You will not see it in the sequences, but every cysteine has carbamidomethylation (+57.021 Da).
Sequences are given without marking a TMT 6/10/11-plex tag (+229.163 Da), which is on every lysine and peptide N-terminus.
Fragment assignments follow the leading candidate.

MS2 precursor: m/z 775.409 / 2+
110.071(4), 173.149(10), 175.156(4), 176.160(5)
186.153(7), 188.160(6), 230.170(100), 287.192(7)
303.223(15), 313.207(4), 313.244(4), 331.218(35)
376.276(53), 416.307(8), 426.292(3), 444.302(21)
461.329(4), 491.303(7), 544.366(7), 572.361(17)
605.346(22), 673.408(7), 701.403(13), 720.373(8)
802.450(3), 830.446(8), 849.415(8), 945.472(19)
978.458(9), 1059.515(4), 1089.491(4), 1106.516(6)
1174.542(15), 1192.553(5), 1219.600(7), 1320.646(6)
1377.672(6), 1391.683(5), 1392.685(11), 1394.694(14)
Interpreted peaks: y1 376.276, y2 491.303, y3 605.346, y4 720.373, y5 849.415, y6 978.458, y7 1106.516, y8 1219.600, b1 331.218, b2 444.302, b3 572.361, b4 701.403, b5 830.446, b6 945.472, b7 1059.515, b8 1174.542, y7-NH3 1089.491, b2-H2O 426.292, a1 303.223, a2 416.307, a3 544.366, a4 673.408, a5 802.450, intact tag 230.170
Interpretation: TLQEEDNDK - 99%
Theoretical neutral mass: 1548.8037 Da | Explained intensity: 80% | Source protein: 60S ribosomal protein L5, putative (PF3D7_1424100, Q8ILL3) | Organism: Plasmodium falciparum | Neutral mass: 1548.803 Da

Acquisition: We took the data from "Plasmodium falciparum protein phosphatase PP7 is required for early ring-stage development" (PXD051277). Sample origin: Plasmodium falciparum 3D7. Recorded for this sample: strain: 3D7 DiCre PP7-HA:loxP; material: schizonts (saponin-lysed parasite pellet); medium: RPMI 1640 with Albumax II in human erythrocytes; extract: SMOAC phosphopeptide enrichment, basic reversed-phase fractionation; tmt channels: vehicle (DMSO) vs rapamycin-induced PP7 disruption, 5 each; fraction: fraction 4. Protease: trypsin. Instrument used: Orbitrap Eclipse. Fragmentation used: HCD.